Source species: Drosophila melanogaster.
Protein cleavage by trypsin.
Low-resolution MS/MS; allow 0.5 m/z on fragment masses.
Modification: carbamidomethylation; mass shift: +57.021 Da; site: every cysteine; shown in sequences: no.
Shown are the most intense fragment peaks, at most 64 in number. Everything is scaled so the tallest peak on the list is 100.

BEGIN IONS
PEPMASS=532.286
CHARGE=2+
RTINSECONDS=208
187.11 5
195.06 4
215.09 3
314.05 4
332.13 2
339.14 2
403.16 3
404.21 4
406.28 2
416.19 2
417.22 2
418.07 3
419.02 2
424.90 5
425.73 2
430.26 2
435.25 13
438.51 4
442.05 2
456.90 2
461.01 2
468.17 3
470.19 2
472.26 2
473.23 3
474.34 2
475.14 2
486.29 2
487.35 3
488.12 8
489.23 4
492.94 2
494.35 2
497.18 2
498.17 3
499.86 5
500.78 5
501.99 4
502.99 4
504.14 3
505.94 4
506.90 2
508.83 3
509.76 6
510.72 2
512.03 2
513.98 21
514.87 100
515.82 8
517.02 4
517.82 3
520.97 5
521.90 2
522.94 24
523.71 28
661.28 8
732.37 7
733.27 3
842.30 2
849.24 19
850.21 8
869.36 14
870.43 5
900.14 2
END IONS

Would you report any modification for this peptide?
The answer is no.

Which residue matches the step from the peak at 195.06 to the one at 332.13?
The peaks are 137.07 apart, matching histidine (H) with residue mass 137.06.

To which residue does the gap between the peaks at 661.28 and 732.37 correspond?
Here the gap is 71.09, a match for alanine (A) with its residue mass of 71.04.

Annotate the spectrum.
{"404.21": "y4", "661.28": "y7 +GSL", "732.37": "y8 +A", "869.36": "y9 +H", "435.25": "y9++", "195.06": "b2 +GH", "332.13": "b3 +H", "403.16": "b4 +A", "187.11": "y2-NH3", "314.05": "b3-H2O", "442.05": "b5-H2O", "842.30": "b9-H2O", "522.94": "p-H2O++", "870.43": "y9 isotope"}

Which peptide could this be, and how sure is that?
GHHAGSLTVGK [99%]

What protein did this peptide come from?
IP19903p (CG3884-RB, C6SV36), residues 117 to 127; the same sequence is also encoded elsewhere (other genes: 1).

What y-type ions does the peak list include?
y4, y7, y8 and y9.